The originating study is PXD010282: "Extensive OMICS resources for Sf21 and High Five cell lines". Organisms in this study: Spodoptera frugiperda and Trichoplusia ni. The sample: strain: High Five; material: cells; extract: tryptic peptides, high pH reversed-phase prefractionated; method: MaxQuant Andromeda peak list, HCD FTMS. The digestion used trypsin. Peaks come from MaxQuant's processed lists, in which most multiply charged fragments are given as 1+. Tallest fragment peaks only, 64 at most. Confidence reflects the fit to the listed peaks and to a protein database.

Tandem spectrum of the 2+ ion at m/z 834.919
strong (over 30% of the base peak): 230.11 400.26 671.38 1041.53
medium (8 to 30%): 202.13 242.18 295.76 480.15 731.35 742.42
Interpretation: TQANNVNANAPSSPVGK
Confidence: fairly confident, 90%
Could also be: none found
Calculated mass: 1667.8227 Da
Observed mass: 1667.823 Da
Order not shown by the fragments: T1-Q2, A3-V6, N7-N9, P11-S13, P14-K17
Peak identities:
  230.11 b2+
  400.26 y4+
  671.38 y7+
  742.42 y8+
  1041.53 y11+